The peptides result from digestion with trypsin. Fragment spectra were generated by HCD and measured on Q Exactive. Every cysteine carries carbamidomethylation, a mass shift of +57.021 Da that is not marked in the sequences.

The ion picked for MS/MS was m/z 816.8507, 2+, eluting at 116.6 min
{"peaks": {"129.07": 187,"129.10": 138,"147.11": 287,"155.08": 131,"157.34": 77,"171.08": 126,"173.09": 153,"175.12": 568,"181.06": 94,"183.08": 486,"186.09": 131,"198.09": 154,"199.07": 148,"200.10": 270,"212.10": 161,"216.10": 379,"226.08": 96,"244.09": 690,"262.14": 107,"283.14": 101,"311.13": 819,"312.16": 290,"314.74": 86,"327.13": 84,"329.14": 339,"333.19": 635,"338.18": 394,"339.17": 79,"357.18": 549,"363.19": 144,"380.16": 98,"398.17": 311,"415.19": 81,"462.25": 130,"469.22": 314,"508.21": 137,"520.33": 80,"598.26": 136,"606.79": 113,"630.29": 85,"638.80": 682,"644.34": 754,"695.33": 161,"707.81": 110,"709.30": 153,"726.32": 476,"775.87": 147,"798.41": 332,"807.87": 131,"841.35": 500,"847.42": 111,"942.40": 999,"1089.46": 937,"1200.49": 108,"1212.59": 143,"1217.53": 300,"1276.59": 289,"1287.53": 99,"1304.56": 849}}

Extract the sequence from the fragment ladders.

Converting the precursor at m/z 816.8507 (2+) to neutral mass gives 1631.687 Da.

Reading the y ions from the C-terminus, with water plus a proton (19.018) as the start:
y1 175.12: +156.10 = R
y2 338.18: +163.06 = Y
y3 469.22: +131.04 = M
y4 598.26: +129.04 = E
y5 726.32: +128.06 = Q
y6 841.35: +115.03 = D
y7 942.40: +101.05 = T
y8 1089.46: +147.06 = F
y9 1217.53: +128.07 = Q
y10 1304.56: +87.03 = S
Mass difference, last y ion to MH+: 328.13 = an unread stretch

Partial sequence: [328.13]SQFTDQEMYR.

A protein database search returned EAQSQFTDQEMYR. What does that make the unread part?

- EAQ: calculated 328.138, observed 328.13
Whole peptide: calculated 1631.689 Da, measured 1631.687.

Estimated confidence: almost certain, 99%
What each peak is: a2 173.09 | y1 175.12 | b2-H2O 183.08 | int. QS-H2O 198.09 | int. AQ 200.10 | int. QS 216.10 | int. DQ 244.09 | b3-H2O 311.13 | b3 329.14 | y2 338.18 | b4-H2O 398.17 | int. AQSQ 415.19 | y3 469.22 | y4 598.26 | y11-H2O++ 707.81 | y5-NH3 709.30 | y5 726.32 | y6 841.35 | y7 942.40 | y8 1089.46 | y9-NH3 1200.49 | y9 1217.53 | y10-NH3 1287.53 | y10 1304.56